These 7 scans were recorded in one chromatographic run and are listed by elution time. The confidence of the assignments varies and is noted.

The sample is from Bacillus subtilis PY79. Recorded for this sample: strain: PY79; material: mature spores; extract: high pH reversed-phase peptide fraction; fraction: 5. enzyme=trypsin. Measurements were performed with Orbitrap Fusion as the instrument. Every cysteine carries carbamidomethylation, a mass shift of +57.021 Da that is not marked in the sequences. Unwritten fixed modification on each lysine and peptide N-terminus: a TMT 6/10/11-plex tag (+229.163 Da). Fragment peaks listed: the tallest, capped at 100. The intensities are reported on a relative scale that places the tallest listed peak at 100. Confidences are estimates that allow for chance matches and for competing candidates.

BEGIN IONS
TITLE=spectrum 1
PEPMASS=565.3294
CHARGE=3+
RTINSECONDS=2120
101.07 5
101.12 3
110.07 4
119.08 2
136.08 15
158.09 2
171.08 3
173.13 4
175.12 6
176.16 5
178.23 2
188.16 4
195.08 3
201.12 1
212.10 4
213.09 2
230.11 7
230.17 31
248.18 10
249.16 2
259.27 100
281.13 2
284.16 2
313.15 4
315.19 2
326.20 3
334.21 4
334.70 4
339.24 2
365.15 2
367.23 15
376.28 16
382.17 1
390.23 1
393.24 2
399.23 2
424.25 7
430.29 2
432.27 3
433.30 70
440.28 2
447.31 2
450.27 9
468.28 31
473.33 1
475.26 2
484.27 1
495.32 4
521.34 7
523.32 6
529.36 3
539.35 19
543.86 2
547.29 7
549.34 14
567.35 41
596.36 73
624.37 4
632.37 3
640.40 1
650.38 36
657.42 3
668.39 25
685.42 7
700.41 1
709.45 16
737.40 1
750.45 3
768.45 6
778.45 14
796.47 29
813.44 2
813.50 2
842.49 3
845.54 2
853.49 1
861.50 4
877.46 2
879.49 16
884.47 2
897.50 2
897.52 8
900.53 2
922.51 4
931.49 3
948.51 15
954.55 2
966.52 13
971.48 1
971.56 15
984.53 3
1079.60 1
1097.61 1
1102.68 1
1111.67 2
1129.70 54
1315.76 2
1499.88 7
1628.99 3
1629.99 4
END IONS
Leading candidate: HTVTQTSLYGK picked at isotope +1 [99%]
Matched intensity: 56%
Cleavages seen: 10 of 10
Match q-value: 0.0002
Fragment ions:
imm Q	101.07
imm H	110.07
imm Y	136.08
internal TV-CO	173.13
internal TV	201.12
internal TQ-H2O	212.10
internal TQ	230.11
cleaved tag	230.17
b(4)++	334.70
a(1)	339.24
b(1)	367.23
y(1)	376.28
y(5)-NH3++	390.23
y(2)	433.30
a(2)	440.28
b(2)-H2O	450.27
b(2)	468.28
a(3)	539.35
b(3)-H2O	549.34
b(3)	567.35
y(3)	596.36
a(4)	640.40
b(4)-H2O	650.38
b(4)	668.39
y(4)	709.45
b(5)-H2O	778.45
b(6)-H2O	879.49
b(6)	897.50
y(6)	897.52
b(7)-H2O	966.52
b(7)	984.53
b(8)-H2O	1079.60
b(8)	1097.61

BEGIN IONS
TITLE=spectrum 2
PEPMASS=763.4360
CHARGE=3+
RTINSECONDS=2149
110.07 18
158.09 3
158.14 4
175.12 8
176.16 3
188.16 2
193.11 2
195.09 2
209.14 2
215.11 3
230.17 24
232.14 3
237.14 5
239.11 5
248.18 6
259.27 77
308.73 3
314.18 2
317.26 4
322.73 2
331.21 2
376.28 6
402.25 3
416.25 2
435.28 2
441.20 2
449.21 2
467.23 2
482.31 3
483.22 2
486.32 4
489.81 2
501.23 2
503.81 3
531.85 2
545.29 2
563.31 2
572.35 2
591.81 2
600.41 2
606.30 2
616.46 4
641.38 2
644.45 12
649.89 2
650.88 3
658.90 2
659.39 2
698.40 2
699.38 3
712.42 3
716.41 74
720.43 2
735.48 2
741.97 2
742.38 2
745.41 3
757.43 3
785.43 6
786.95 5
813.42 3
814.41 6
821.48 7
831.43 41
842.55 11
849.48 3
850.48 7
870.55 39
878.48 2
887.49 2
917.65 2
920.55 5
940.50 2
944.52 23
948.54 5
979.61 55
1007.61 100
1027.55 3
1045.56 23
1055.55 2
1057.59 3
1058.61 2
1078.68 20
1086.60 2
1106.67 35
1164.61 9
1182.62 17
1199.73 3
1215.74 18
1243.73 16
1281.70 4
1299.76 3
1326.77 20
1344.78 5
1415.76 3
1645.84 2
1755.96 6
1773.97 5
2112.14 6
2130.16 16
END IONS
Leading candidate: GKPEHVHTLN[Deamidated]GSGLAVGR [99%]
Matched intensity: 74%
Cleavages seen: 15 of 17
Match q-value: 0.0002
Fragment ions:
imm H	110.07
y(1)-NH3	158.09
y(1)	175.12
internal HV-CO	209.14
y(2)-NH3	215.11
cleaved tag	230.17
y(2)	232.14
internal HV	237.14
internal HT	239.11
y(3)-NH3	314.18
b(2)++	322.73
y(3)	331.21
y(4)	402.25
internal HTLN[Deamidated]	467.23
y(6)	572.35
y(12)++	591.81
a(2)	616.46
y(7)-H2O	641.38
b(2)	644.45
y(7)	659.39
y(8)-H2O	698.40
y(8)-NH3	699.38
y(8)	716.41
b(9)-H2O++	720.43
prec-H2O+++	757.43
b(10)++	786.95
y(9)-H2O	813.42
y(9)-NH3	814.41
y(9)	831.43
a(4)	842.55
b(4)	870.55
b(13)-H2O++	878.48
b(13)++	887.49
y(10)	944.52
a(5)	979.61
b(5)	1007.61
y(11)-H2O	1027.55
y(11)	1045.56
b(17)++	1057.59
a(6)	1078.68
b(6)	1106.67
y(12)-H2O	1164.61
y(12)	1182.62
a(7)	1215.74
b(7)	1243.73
y(13)	1281.70
b(8)-H2O	1326.77
b(8)	1344.78
b(13)-H2O	1755.96
b(13)	1773.97

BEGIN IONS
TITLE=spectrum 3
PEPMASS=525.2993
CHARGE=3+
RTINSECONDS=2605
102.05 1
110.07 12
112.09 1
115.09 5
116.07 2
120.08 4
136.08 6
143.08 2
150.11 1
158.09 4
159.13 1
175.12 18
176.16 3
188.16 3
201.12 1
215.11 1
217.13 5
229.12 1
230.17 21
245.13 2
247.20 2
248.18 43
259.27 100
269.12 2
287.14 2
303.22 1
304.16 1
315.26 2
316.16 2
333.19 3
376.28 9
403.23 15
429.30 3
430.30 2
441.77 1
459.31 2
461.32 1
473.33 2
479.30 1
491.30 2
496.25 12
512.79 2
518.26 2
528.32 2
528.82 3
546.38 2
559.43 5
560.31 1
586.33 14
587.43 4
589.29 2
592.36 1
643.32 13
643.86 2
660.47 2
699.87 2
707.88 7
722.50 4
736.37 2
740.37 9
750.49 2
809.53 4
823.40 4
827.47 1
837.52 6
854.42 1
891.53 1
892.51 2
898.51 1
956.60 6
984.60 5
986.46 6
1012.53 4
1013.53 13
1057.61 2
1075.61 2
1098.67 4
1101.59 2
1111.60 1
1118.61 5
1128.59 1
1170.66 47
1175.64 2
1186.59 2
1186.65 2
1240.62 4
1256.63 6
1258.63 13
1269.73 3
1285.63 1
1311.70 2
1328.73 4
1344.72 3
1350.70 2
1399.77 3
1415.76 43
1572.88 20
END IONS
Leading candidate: KYSFADVER picked at isotope +1 [99%]
Matched intensity: 33%
Cleavages seen: 8 of 8
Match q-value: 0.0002
Fragment ions:
imm E	102.05
imm R-NH3	112.09
imm F	120.08
imm Y	136.08
y(1)-NH3	158.09
y(1)	175.12
cleaved tag	230.17
y(2)-NH3	287.14
y(2)	304.16
y(3)	403.23
y(4)	518.26
b(5)++	528.32
b(5)++ M+1	528.82
a(1)	559.43
b(1)	587.43
y(5)	589.29
a(2)	722.50
y(6)	736.37
b(2)	750.49
a(3)	809.53
y(7)	823.40
b(3)	837.52
a(4)	956.60
b(4)	984.60
y(8)	986.46
b(6)	1170.66
b(7)	1269.73
prec	1572.88

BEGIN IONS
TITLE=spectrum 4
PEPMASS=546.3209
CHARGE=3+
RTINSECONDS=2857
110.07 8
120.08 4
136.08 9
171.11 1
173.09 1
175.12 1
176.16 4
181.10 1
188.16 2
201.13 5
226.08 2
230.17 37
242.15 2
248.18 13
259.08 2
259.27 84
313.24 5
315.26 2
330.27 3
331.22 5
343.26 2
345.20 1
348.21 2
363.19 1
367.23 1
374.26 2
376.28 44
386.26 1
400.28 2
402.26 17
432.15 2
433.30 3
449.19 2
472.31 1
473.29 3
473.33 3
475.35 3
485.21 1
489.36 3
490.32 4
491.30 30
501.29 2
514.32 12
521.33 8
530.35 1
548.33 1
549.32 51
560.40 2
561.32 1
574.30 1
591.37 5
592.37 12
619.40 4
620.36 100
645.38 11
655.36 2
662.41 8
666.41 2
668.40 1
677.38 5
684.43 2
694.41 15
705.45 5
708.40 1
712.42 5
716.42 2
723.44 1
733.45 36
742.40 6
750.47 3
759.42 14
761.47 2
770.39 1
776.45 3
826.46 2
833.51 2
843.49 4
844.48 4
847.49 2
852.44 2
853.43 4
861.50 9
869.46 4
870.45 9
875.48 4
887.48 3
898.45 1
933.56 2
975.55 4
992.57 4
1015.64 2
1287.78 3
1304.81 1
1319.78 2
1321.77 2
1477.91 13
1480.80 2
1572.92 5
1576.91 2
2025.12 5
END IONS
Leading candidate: LGNPTYVATNK picked at isotope +1 [99%]
Matched intensity: 24%
Cleavages seen: 9 of 10
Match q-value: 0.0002
Fragment ions:
imm Y	136.08
cleaved tag	230.17
a(1)	315.26
b(1)	343.26
y(1)	376.28
b(2)	400.28
y(2)-H2O	472.31
y(2)-NH3	473.29
y(2)	490.32
b(3)	514.32
y(3)	591.37
y(3) M+1	592.37
y(4)-NH3	645.38
y(4)	662.41
a(5)	684.43
b(5)-H2O	694.41
b(5)	712.42
y(5)	761.47
a(6)	847.49
b(6)	875.48

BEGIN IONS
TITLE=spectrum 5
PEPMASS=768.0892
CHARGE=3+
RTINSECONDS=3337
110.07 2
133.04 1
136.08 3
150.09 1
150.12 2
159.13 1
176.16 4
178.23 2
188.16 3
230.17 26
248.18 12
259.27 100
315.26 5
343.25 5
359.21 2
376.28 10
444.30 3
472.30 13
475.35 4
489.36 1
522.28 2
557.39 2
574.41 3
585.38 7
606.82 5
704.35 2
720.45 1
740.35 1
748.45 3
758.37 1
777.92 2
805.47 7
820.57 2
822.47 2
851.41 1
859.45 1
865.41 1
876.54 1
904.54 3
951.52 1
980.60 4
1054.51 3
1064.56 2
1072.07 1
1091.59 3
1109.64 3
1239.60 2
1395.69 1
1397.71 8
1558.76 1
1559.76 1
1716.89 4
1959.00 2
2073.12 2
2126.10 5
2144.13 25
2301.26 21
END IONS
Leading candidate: LEIYGVCQECSKK picked at isotope +1 [99%]
Matched intensity: 38%
Cleavages seen: 11 of 12
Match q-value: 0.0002
Fragment ions:
imm C(cam)	133.04
imm Y	136.08
cleaved tag	230.17
a(1)	315.26
b(1)	343.25
y(1)	376.28
a(2)	444.30
b(2)	472.30
a(3)	557.39
b(3)	585.38
a(4)	720.45
b(4)	748.45
b(5)	805.47
y(3)	820.57
a(6)	876.54
b(6)	904.54
y(4)	980.60
b(7)	1064.56
y(5)	1109.64
y(10)	1716.89
y(12)	1959.00
prec	2301.26

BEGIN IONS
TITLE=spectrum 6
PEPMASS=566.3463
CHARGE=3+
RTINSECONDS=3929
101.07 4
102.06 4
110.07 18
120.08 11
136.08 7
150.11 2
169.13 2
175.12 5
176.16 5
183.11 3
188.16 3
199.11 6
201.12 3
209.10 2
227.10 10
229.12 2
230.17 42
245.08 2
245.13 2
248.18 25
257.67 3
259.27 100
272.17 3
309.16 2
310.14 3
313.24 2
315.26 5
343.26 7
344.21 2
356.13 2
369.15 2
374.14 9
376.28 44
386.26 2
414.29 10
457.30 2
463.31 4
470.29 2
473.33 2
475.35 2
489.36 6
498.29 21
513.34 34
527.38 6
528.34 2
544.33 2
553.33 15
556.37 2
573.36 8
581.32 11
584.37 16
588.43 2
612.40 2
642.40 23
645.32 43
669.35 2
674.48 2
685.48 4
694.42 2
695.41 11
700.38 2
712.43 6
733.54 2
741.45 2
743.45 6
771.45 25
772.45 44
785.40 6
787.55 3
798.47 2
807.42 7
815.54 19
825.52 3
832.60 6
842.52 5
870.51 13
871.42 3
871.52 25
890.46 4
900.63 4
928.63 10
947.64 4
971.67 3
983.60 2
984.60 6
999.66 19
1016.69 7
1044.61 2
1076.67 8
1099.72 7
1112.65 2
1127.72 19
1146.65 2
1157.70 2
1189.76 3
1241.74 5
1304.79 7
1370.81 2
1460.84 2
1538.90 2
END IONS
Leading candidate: IAIDEVIQAHK picked at isotope +2 [99%]
Matched intensity: 41%
Cleavages seen: 10 of 10
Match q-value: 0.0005
Fragment ions:
imm Q	101.07
imm E	102.06
imm H	110.07
cleaved tag	230.17
a(1)	315.26
b(1)	343.26
y(1)	376.28
b(2)	414.29
y(2)	513.34
b(3)	527.38
y(3)	584.37
b(4)	642.40
y(4)-H2O	694.42
y(4)-NH3	695.41
y(4)	712.43
a(5)	743.45
b(5)	771.45
b(5) M+1	772.45
y(5)	825.52
a(6)	842.52
b(6)	870.51
b(6) M+1	871.52
b(7)	983.60
b(7) M+1	984.60

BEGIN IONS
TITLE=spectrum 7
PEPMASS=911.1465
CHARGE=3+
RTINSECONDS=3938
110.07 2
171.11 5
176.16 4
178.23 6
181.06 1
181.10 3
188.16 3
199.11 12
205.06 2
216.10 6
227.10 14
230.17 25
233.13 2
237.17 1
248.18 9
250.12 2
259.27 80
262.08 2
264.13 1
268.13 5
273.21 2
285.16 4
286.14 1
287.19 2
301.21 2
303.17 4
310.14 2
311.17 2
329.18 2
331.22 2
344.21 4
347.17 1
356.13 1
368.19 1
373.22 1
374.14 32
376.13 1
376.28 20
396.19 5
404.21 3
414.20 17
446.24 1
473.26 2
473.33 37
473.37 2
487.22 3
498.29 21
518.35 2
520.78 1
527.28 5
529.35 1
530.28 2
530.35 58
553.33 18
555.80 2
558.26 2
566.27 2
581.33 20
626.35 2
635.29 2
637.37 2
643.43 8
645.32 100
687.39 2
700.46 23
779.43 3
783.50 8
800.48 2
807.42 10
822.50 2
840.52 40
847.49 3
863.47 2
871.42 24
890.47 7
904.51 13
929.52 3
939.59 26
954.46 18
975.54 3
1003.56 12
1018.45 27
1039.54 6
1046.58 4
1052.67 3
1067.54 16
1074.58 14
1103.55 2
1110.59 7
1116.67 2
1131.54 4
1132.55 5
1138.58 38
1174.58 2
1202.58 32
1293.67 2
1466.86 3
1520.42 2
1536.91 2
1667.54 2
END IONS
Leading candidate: GGPGMPEM[Dioxidation]LAPTSQIVGM[Oxidation]GLGPK [50%] or GGPGM[Dioxidation]PEMLAPTSQIVGM[Oxidation]GLGPK [40%]
These differ only in where the modification sits.
Fragment ions for the leading candidate:
cleaved tag	230.17
y(2)++	237.17
internal GM[Oxidation]G	262.08
internal PTS-H2O	268.13
internal PTS	286.14
b(1)	287.19
internal SQI-H2O	311.17
internal SQI	329.18
b(2)	344.21
y(1)	376.28
internal PTSQ	414.20
y(2)	473.33
b(4)	498.29
internal PTSQI	527.28
y(3)	530.35
internal PTSQIV	626.35
y(4)	643.43
y(5)	700.46
y(6)-CH4SO	783.50
y(7)-CH4SO	840.52
y(6)	847.49
y(7)	904.51
y(8)-CH4SO	939.59
b(8)	1018.45
y(9)-CH4SO	1052.67
a(9)	1103.55
y(9)	1116.67
b(9)	1131.54
b(9) M+1	1132.55
a(10)	1174.58
b(10)	1202.58